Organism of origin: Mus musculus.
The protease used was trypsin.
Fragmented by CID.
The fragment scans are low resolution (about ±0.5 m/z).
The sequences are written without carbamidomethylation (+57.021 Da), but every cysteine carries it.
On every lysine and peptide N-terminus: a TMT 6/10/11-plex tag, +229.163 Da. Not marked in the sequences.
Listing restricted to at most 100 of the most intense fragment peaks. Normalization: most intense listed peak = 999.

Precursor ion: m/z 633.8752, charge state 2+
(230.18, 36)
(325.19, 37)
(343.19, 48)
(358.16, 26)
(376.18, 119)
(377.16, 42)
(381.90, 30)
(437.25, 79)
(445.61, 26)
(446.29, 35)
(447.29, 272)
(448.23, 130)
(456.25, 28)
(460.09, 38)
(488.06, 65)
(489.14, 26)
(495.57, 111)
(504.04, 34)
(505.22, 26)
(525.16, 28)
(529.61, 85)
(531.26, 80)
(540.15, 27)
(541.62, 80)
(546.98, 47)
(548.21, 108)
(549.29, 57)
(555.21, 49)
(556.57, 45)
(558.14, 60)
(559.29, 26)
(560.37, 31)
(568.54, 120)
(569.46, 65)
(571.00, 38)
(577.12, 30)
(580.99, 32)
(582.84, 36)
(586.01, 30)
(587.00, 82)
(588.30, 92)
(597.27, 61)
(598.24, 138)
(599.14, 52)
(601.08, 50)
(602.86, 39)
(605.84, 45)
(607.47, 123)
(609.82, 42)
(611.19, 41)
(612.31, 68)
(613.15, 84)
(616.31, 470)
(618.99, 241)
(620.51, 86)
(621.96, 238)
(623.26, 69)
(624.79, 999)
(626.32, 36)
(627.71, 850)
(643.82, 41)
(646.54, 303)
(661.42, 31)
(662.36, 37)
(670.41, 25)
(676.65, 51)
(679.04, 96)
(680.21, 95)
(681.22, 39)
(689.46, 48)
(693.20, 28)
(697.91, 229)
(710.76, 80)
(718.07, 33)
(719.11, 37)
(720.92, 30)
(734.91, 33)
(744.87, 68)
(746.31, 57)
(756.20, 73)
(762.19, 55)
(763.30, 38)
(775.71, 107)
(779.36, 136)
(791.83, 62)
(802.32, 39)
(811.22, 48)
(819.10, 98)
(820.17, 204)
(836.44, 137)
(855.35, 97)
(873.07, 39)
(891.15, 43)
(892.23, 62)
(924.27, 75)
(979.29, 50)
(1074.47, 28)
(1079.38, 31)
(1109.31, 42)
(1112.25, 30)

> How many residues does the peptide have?
The peptide is 8 residues long.

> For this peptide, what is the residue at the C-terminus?
R (arginine).

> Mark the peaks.
precursor-H2O++ 624.79, b3 616.31, b3-H2O 598.24, b4 779.36, a3 588.30, b3-H2O isotope 599.14, b1 343.19, b2 456.25, y3-NH3 358.16

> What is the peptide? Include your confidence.
LLCYISLR (0.95)

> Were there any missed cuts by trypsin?
No site was missed.

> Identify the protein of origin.
Protein TASOR (Tasor, Q69ZR9), residues 364 to 371.